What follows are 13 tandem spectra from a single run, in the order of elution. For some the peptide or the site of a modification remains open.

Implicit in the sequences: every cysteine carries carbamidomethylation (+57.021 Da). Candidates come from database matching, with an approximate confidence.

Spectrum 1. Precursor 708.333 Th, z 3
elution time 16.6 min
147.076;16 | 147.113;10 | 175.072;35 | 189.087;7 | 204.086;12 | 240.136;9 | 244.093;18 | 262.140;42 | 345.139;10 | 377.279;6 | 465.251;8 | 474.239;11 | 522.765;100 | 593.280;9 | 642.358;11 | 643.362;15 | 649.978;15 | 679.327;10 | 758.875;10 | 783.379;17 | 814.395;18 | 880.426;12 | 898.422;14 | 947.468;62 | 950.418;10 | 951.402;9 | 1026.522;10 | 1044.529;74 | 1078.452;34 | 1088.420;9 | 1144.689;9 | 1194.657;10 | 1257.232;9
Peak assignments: y1 at 147.113, y2 at 262.140, y5 at 593.280, y8 at 947.468, y8++ at 474.239, y9 at 1044.529, y9++ at 522.765, y13++ at 758.875, y15++ at 880.426, y17+++ at 649.978, b2 at 175.072, b9 at 950.418, b10 at 1078.452, y9-H2O at 1026.522, y14-NH3++ at 814.395, b3-H2O at 244.093, b4-H2O at 345.139, a2 at 147.076, int(ST) at 189.087
Rank 1: SSSTDQKESQPPEKTTEDK at M+1
How sure: firm, 99%
Runners-up: n/a

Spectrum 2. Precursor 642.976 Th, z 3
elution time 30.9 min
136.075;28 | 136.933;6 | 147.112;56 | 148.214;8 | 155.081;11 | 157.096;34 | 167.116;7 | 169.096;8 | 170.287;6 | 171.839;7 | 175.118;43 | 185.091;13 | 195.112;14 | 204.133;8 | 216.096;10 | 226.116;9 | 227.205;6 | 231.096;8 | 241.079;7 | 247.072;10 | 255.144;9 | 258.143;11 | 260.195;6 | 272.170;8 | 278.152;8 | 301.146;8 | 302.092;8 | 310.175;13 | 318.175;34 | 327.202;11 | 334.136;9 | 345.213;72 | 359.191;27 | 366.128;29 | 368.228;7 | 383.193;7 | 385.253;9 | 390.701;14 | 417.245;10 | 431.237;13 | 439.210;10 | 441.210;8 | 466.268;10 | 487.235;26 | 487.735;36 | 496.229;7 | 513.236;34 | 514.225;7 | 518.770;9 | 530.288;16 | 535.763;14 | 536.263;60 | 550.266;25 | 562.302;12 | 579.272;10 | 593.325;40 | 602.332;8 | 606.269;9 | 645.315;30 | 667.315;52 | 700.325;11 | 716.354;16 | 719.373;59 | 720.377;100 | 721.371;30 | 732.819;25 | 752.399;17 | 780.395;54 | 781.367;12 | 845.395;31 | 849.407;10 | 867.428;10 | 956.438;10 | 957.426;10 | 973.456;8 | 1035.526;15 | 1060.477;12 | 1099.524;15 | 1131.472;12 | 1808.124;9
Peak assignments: y1 at 147.112, y3 at 345.213, y5 at 530.288, y6 at 645.315, y7 at 716.354, y8 at 845.395, y9 at 973.456, y9++ at 487.235, y10 at 1060.477, b5 at 513.236, b7 at 667.315, b8 at 780.395, b8++ at 390.701, b9 at 867.428, y3-H2O at 327.202, y9-NH3 at 956.438, b9-H2O at 849.407, a8 at 752.399, int(GLS) at 258.143
Rank 1: GRDPSPGLSSQEAN[Deamidated]GQPTK
How sure: firm, 99%
Runners-up: n/a

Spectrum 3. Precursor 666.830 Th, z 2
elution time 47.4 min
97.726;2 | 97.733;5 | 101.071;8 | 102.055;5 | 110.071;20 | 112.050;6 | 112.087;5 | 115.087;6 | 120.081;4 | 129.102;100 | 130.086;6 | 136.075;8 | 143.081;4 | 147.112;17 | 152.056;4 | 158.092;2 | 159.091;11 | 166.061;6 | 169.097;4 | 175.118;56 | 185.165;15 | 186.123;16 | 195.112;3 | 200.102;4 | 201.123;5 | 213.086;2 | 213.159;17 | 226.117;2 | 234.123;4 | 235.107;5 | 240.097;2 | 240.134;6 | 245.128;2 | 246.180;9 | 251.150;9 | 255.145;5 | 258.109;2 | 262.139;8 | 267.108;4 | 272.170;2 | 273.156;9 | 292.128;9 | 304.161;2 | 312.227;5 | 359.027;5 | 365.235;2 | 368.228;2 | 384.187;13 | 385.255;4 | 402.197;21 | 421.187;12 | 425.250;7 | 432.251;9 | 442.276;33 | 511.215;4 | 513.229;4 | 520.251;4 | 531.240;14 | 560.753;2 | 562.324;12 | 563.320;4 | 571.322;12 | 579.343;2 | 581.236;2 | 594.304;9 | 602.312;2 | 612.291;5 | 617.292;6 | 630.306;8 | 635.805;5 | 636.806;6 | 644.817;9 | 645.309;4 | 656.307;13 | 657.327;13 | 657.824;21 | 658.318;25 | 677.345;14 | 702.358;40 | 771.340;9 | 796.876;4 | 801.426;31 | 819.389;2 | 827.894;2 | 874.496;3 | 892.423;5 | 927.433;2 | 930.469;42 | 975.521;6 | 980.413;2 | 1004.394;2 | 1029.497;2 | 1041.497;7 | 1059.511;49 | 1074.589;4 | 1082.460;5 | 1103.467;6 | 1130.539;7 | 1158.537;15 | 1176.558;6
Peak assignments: y1 at 175.118, y3 at 385.255, y4 at 442.276, y5 at 571.322, y6 at 702.358, y7 at 801.426, y8 at 930.469, y9 at 1059.511, y10++ at 594.304, b3 at 273.156, b4 at 402.197, b5 at 531.240, b6 at 630.306, y1-NH3 at 158.092, y3-NH3 at 368.228, y4-NH3 at 425.250, y9-H2O at 1041.497, b3-H2O at 255.145, b4-H2O at 384.187, b5-H2O at 513.229, b6-H2O at 612.291, a6 at 602.312, precursor-H2O++ at 657.327, precursor-NH3++ at 657.824, int(GK) at 186.123, immonium E at 102.055, immonium R-NH3 at 112.087
Rank 1: SGKEEVMEGPLR at M+1
How sure: good, 90%
Runners-up: n/a

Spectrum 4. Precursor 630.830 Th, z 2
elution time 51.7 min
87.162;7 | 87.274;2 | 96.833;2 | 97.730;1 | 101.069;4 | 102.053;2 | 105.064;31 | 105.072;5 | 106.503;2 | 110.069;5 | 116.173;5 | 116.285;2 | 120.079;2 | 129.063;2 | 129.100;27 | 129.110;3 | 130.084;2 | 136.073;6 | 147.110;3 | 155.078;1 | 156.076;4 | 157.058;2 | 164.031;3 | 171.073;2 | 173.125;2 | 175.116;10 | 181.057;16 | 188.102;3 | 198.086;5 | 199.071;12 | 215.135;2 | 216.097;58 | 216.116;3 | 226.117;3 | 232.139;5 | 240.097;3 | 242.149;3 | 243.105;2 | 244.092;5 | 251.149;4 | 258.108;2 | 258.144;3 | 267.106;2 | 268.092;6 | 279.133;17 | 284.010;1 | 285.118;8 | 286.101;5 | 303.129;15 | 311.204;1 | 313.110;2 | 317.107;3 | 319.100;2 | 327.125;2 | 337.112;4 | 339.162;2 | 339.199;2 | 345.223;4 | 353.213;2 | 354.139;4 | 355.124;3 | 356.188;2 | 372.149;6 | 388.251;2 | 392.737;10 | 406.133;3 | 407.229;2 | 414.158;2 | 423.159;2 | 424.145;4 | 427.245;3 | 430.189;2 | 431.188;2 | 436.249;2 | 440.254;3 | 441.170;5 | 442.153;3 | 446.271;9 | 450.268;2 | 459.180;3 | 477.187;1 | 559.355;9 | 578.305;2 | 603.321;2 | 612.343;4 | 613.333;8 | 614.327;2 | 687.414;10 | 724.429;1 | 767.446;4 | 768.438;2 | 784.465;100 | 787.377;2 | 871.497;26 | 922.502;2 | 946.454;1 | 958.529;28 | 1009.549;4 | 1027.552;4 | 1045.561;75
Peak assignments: y1 at 175.116, y2 at 232.139, y3 at 345.223, y4 at 446.271, y5 at 559.355, y7 at 687.414, y8 at 784.465, y8++ at 392.737, y9 at 871.497, y9++ at 436.249, y10 at 958.529, y11 at 1045.561, b2 at 216.097, b3 at 303.129, y8-NH3 at 767.446, y9-H2O++ at 427.245, y11-H2O at 1027.552, y12-H2O++ at 578.305, b2-H2O at 198.086, b2-NH3 at 199.071, b3-H2O at 285.118, b3-NH3 at 286.101, b4-H2O at 372.149, b5-H2O at 459.180, a2 at 188.102, int(PGA) at 226.117, int(GAL) at 242.149, int(PGAL) at 339.199, immonium Q at 101.069
Rank 1: SQSSSPGALTLGR
How sure: firm, 99%
Runners-up: n/a

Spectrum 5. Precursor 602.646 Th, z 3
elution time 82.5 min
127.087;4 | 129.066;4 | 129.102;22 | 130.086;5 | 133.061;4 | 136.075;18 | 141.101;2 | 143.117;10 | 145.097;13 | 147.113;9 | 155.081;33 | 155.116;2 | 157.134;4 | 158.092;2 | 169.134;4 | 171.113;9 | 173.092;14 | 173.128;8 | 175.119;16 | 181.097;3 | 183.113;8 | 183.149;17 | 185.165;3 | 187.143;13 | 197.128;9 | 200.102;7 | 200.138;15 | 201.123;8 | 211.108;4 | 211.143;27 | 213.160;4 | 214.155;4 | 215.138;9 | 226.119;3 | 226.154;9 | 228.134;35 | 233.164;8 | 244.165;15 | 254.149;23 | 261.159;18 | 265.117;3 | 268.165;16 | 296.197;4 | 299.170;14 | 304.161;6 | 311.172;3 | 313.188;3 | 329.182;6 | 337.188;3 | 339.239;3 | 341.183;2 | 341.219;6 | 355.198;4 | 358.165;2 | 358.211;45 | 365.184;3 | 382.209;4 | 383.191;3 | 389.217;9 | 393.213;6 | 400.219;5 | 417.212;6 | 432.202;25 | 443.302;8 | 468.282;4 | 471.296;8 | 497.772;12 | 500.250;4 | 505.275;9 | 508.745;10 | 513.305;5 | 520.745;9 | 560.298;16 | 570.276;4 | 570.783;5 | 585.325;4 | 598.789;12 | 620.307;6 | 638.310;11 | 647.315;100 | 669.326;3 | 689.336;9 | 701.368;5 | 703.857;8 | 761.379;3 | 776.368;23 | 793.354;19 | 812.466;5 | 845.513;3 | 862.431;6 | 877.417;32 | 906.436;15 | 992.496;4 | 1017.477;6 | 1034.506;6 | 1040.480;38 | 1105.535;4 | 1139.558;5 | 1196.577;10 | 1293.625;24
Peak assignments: y1 at 175.119, y3 at 432.202, y4 at 560.298, y5 at 689.336, y6 at 776.368, y7 at 877.417, y8 at 1040.480, y8++ at 520.745, y9 at 1139.558, y9++ at 570.276, y10 at 1196.577, y10++ at 598.789, y11 at 1293.625, y11++ at 647.315, y12++ at 703.857, b2 at 173.092, b4 at 400.219, b5 at 513.305, y1-NH3 at 158.092, y11-H2O++ at 638.310, b2-H2O at 155.081, b3-H2O at 268.165, b4-H2O at 382.209, b4-NH3 at 383.191, a2 at 145.097, int(LP-CO) at 183.149, int(TL-CO) at 187.143, int(TL-H2O) at 197.128, int(LN-CO) at 200.138, int(LP) at 211.143, int(TL) at 215.138, int(KP) at 226.154, int(LN) at 228.134, int(PGV) at 254.149, int(YT) at 265.117, int(TLN-H2O) at 311.172, int(TLN) at 329.182, int(EKP-H2O) at 337.188, int(LNL) at 341.219, int(EKP) at 355.198, int(PGVY) at 417.212, immonium Y at 136.075, y9++ M+1 at 570.783
Rank 1: ATLNLPGVYTSEKPCR
How sure: firm, 99%
Runners-up: n/a

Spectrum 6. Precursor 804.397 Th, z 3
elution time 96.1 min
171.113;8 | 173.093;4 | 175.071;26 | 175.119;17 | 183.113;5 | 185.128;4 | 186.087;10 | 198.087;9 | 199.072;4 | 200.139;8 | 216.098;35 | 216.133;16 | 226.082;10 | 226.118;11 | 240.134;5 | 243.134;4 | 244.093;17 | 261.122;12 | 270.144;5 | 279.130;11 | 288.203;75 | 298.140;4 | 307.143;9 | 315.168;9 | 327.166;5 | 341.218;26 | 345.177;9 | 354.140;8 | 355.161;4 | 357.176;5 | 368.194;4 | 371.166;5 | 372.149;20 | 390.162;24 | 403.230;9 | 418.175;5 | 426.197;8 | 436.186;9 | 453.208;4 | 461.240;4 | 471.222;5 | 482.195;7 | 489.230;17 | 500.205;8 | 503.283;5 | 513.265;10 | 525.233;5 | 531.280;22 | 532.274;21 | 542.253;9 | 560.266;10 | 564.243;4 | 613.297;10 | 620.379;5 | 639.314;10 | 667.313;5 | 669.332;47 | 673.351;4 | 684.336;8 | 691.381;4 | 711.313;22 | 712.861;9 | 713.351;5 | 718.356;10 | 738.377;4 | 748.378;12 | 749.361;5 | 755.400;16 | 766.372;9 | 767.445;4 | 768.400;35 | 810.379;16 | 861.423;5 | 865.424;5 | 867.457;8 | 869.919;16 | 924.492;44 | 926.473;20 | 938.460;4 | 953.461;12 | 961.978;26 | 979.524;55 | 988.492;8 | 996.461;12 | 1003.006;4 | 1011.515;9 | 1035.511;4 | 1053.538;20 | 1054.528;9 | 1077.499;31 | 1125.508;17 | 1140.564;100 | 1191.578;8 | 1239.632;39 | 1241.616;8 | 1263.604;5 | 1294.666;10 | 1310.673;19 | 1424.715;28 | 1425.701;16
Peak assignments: y1 at 175.119, y2 at 288.203, y3 at 403.230, y4 at 532.274, y5 at 669.332, y6 at 768.400, y8 at 924.492, y9 at 1053.538, y10 at 1140.564, y11 at 1239.632, y12 at 1310.673, y13 at 1424.715, y13++ at 712.861, y14++ at 748.378, y16++ at 869.919, y18++ at 961.978, y19++ at 1011.515, b2 at 175.071, b4 at 390.162, b5 at 489.230, b6 at 560.266, b7 at 673.351, y18-NH3++ at 953.461, y19-NH3++ at 1003.006, b3-H2O at 244.093, b4-H2O at 372.149, b5-H2O at 471.222, b6-H2O at 542.253, b20-NH3++ at 996.461, int(VA) at 171.113, int(AL) at 185.128, int(NA) at 186.087, int(SQ-H2O) at 198.087, int(SQ) at 216.098, int(LE) at 243.134, int(SQV) at 315.168, int(LEN) at 357.176, int(NANA) at 371.166
Rank 1: SSSQVALENANAVSEGVVHEDLR
How sure: firm, 99%
Runners-up: n/a

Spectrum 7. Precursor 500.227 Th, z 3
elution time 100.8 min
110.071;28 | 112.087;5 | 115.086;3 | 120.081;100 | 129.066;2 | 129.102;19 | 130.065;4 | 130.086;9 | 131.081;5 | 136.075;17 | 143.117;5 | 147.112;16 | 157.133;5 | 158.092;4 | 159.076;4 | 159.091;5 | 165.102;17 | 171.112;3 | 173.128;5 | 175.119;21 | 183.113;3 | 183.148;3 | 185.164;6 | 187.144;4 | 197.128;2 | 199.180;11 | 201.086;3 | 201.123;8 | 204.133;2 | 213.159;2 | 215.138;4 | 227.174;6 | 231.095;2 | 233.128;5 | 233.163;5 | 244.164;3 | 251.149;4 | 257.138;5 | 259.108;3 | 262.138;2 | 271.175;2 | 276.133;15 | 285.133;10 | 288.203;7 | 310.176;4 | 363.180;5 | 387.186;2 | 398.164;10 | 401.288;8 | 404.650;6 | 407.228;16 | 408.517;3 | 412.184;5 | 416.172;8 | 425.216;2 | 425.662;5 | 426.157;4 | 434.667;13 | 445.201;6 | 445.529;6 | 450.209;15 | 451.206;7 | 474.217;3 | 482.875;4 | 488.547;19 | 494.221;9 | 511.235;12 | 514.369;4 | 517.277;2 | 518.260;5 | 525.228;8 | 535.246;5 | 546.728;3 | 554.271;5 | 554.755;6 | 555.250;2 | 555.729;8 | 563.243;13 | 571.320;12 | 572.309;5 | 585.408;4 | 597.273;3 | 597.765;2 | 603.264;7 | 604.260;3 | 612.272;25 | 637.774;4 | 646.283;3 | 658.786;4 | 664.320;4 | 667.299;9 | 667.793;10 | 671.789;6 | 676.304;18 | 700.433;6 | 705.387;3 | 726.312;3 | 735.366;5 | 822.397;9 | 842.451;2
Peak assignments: y1 at 175.119, y3 at 363.180, y4 at 450.209, y6 at 676.304, y7++ at 387.186, y10++ at 555.729, y11++ at 612.272, y11+++ at 408.517, y12+++ at 451.206, b2 at 276.133, b6 at 726.312, y1-NH3 at 158.092, y10-H2O++ at 546.728, y11-H2O++ at 603.264, y12-H2O++ at 667.299, y12-NH3++ at 667.793, b2-NH3 at 259.108, precursor-H2O+++ at 494.221, immonium R-NH3 at 112.087, immonium F at 120.081
Rank 1: FQILEGPPESMGR plus a calcium ion in place of two protons (+37.947 Da), site not determined
How sure: good, 90%
Runners-up: n/a

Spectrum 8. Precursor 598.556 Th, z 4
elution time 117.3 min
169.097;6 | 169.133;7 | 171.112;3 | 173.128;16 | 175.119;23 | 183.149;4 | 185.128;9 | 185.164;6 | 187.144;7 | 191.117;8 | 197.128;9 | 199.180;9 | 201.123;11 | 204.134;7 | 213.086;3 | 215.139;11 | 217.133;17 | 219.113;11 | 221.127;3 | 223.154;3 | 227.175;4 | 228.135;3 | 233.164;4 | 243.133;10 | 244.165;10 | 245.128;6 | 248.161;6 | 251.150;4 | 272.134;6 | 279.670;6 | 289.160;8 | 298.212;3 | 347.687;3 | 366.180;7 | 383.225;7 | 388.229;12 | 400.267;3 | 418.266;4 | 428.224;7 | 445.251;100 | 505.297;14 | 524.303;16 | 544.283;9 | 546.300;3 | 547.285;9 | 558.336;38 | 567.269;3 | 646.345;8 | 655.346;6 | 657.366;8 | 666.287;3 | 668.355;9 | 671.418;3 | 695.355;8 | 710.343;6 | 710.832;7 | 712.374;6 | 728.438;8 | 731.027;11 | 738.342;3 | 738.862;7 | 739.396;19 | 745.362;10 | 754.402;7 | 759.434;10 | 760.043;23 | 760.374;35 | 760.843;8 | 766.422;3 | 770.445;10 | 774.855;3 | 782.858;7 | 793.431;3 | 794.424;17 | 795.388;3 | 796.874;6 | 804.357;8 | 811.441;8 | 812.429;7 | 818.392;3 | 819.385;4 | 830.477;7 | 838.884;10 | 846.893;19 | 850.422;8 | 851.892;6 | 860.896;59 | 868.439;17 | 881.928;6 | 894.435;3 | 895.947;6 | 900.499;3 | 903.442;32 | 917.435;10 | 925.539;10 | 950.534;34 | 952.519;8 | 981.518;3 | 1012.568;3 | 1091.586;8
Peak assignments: y1 at 175.119, y2 at 289.160, y3 at 388.229, y4 at 445.251, y5 at 558.336, y5++ at 279.670, y6 at 671.418, y7 at 728.438, y17++ at 895.947, y21+++ at 731.027, y22+++ at 760.043, b2 at 201.123, b15++ at 796.874, b17++ at 860.896, b18++ at 917.435, y2-NH3 at 272.134, y4-NH3 at 428.224, b17-H2O++ at 851.892, a2 at 173.128, y22+++ M+1 at 760.374
Rank 1: ISGETIFVTAPHEATAGIIGVNR + a calcium ion in place of two protons (+37.947 Da) (site open)
How sure: good, 90%
Runners-up: n/a

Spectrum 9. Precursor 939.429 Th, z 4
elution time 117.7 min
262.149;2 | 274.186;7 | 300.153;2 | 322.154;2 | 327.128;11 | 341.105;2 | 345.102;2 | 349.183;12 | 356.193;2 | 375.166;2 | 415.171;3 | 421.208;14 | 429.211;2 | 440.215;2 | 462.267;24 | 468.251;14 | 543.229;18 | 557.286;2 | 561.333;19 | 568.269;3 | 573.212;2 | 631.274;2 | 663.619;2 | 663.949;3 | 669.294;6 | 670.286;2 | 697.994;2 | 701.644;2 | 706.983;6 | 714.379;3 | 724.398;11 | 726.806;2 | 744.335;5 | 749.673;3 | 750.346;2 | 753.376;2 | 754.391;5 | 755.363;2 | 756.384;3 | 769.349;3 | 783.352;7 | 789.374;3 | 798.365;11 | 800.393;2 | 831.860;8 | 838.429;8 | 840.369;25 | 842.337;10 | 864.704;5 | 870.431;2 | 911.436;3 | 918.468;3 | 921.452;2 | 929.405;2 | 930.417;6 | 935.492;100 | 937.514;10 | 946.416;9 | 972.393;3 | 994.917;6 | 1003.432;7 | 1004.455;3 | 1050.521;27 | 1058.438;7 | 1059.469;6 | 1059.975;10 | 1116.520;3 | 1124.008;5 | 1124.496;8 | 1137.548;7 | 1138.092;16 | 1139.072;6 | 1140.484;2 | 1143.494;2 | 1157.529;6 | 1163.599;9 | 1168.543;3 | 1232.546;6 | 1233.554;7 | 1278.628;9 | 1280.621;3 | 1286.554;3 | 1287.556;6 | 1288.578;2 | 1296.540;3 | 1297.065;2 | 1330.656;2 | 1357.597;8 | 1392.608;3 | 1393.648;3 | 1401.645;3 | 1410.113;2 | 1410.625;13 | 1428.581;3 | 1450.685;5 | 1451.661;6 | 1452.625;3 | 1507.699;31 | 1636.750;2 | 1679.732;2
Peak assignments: y2 at 262.149, y3 at 349.183, y4 at 462.267, y5 at 561.333, y6 at 724.398, y7 at 838.429, y8 at 935.492, y8++ at 468.251, y9 at 1050.521, y10 at 1163.599, y11 at 1278.628, y12 at 1393.648, y13 at 1450.685, y14 at 1507.699, b4 at 415.171, b5 at 543.229, b8 at 842.337, b12++ at 669.294, b13 at 1452.625, b13++ at 726.806, b14++ at 783.352, b15 at 1679.732, b15++ at 840.369, b17++ at 946.416, b17+++ at 631.274, b18++ at 1003.432, b19++ at 1059.975, b19+++ at 706.983, b20++ at 1124.008, b20+++ at 749.673, b26++ at 1410.113, y8-NH3 at 918.468, b15-NH3++ at 831.860, b18-NH3++ at 994.917, b21-H2O++ at 1143.494, b24-NH3++ at 1287.556, int(NPD) at 327.128, int(GGDD) at 345.102, int(NLQ) at 356.193, int(PNY) at 375.166, int(DLNP) at 440.215, int(PDNLQ) at 568.269, b26++ M+1 at 1410.625
Rank 1: HGGYQPSDEHKTDLNPDNLQGGDDLDPNYVLSSR at M+1
How sure: tentative, 60%
Runners-up: HGGYQPSDEHKTDLNPDNLQ[Deamidated]GGDDLDPNYVLSSR (speculative, 30%)
Deamidation and a 13C precursor both add about 1 Da.

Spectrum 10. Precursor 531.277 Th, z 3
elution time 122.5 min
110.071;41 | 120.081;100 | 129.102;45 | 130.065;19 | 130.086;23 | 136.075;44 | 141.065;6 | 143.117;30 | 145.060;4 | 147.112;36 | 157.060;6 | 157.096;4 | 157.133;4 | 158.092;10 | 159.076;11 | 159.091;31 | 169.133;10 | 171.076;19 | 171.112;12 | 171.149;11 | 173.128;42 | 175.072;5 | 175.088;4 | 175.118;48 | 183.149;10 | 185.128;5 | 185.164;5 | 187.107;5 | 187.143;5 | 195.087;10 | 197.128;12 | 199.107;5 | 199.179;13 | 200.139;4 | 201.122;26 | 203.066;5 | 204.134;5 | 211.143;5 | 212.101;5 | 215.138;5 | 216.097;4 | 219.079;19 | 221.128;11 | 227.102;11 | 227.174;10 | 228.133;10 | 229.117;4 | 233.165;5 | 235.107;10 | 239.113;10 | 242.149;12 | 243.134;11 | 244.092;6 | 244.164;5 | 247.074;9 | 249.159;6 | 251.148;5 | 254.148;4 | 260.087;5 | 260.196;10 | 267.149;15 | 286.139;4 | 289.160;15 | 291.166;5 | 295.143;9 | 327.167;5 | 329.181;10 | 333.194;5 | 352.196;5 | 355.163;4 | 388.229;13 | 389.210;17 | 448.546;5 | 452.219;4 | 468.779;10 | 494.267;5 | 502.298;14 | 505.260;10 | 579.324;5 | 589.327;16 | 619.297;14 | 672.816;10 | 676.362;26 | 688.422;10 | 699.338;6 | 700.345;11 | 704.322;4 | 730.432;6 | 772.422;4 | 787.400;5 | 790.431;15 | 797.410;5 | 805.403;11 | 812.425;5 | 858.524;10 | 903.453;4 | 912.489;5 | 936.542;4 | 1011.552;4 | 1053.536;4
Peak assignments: y1 at 175.118, y3 at 389.210, y4 at 502.298, y5 at 589.327, y6 at 676.362, y7 at 805.403, b2 at 201.122, b3 at 329.181, y1-NH3 at 158.092, y7-H2O at 787.400, a2 at 173.128, immonium W at 159.091
Rank 1: SLQLSAWESSIVDR at M+1
How sure: firm, 99%
Runners-up: n/a

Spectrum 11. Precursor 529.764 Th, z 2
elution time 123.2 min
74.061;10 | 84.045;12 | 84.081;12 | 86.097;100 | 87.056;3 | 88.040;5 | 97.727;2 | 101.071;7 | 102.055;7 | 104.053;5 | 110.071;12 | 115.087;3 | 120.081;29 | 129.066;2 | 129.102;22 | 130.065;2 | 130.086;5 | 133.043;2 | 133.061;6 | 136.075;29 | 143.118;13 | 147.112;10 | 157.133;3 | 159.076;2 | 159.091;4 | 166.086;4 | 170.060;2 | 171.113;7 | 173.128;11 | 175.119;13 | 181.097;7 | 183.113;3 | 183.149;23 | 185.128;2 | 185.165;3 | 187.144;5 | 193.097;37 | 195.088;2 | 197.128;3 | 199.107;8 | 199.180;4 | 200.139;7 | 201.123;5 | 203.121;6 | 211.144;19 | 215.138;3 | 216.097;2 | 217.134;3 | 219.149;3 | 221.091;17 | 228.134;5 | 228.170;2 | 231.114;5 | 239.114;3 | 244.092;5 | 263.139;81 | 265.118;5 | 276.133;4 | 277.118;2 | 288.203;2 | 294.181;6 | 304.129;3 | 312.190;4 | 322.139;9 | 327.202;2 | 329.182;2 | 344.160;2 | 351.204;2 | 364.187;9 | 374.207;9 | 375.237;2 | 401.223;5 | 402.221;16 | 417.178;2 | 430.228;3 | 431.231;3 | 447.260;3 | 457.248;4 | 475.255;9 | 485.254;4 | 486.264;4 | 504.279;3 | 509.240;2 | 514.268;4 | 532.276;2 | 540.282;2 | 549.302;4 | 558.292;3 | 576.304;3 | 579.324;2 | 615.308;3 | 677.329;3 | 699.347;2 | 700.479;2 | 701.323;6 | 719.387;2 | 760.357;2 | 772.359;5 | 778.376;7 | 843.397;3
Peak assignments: y1 at 166.086, y2 at 263.139, y3 at 364.187, b2 at 221.091, b3 at 322.139, b5 at 532.276, y4-H2O at 509.240, b3-H2O at 304.129, b5-H2O at 514.268, b6-H2O at 677.329, b7-H2O at 778.376, a2 at 193.097, a5 at 504.279, int(TP-CO) at 171.113, int(TP-H2O) at 181.097, int(PI-CO) at 183.149, int(TP) at 199.107, int(PI) at 211.144, int(YT) at 265.118, int(TPI-H2O) at 294.181, int(TPI) at 312.190, int(PIY) at 374.207, int(YTPI) at 475.255, immonium T at 74.061, immonium L/I at 86.097, immonium F at 120.081, immonium Y at 136.075
Rank 1: GYTPIYTPF
How sure: firm, 99%
Runners-up: n/a

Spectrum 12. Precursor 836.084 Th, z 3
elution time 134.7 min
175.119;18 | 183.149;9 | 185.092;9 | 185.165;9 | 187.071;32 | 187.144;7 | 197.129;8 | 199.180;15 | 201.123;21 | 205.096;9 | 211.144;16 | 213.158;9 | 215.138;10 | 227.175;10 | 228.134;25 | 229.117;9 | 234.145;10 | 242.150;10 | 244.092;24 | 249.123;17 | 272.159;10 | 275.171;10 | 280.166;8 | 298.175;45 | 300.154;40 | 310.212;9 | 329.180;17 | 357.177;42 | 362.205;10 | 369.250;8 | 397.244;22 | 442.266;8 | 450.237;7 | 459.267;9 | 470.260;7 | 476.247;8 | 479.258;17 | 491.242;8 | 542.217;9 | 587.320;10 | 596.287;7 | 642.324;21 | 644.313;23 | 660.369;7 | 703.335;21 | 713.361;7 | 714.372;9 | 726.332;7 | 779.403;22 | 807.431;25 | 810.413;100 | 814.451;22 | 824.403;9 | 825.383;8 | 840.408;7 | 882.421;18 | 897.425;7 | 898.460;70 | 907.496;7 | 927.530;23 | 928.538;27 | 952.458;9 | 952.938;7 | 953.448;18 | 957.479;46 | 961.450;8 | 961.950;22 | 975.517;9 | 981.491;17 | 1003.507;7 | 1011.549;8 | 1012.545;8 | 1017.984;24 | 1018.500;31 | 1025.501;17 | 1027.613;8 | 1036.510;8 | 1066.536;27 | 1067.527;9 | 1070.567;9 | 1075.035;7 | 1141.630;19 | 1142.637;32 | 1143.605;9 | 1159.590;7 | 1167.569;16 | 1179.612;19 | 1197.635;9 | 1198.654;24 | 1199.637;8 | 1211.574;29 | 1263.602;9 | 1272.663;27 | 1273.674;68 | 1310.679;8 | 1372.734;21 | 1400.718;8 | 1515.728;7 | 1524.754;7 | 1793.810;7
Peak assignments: y3 at 275.171, y5 at 479.258, y6 at 642.324, y7 at 713.361, y8 at 810.413, y9 at 957.479, y10 at 1070.567, y11 at 1198.654, y13 at 1400.718, y14 at 1515.728, y16++ at 897.425, y17++ at 961.450, y18++ at 1017.984, y21++ at 1167.569, b3 at 228.134, b4 at 357.177, b5 at 470.260, y2-NH3 at 201.123, y17-NH3++ at 952.938, a4 at 329.180, a5 at 442.266, int(GEI) at 300.154, y17-NH3++ M+1 at 953.448, y17++ M+1 at 961.950
Rank 1: AVGEIIQDYDSDKLFPAYGFGAK at M+2
How sure: firm, 99%
Runners-up: n/a

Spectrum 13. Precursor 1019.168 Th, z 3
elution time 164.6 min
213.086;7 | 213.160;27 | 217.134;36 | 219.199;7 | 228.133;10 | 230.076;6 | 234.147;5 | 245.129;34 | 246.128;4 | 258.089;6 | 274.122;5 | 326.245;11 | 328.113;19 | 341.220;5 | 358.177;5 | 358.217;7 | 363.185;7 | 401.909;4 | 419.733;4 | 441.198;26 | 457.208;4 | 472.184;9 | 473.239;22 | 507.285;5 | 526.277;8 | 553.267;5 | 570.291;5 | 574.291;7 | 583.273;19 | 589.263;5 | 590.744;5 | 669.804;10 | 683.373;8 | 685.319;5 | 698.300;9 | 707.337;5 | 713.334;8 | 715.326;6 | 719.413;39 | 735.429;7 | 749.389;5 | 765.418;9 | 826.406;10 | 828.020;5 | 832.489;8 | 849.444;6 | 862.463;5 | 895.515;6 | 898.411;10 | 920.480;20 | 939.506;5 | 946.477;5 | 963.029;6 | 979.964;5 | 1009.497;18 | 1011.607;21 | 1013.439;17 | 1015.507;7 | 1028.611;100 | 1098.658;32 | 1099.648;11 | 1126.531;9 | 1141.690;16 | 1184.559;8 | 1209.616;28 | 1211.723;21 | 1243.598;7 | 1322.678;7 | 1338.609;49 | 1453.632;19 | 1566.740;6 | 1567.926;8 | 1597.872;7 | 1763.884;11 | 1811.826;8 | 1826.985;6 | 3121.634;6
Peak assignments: y3 at 363.185, y5 at 583.273, y6 at 698.300, y8 at 898.411, y9 at 1013.439, y10 at 1126.531, y12 at 1338.609, y12++ at 669.804, y13 at 1453.632, y14 at 1566.740, b2 at 245.129, b3 at 358.217, y8-NH3++ at 441.198, b5-NH3 at 526.277, a2 at 217.134, int(DPD) at 328.113, int(IDPF) at 473.239, int(PFIDP) at 570.291, int(PFIDPD) at 685.319
Rank 1: MLLANIDPFGATPFIDPDLDSLDGYSEK at M+1
How sure: good, 85%
Runners-up: something else (speculative, 15%)

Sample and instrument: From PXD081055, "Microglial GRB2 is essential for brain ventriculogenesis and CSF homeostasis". Organism of origin: Mus musculus. Sample conditions: material: whole brain; genotype: wild type (Grb2 fl/fl control). The digesting enzyme was trypsin. Instrument: Q Exactive Plus (fragmentation by HCD).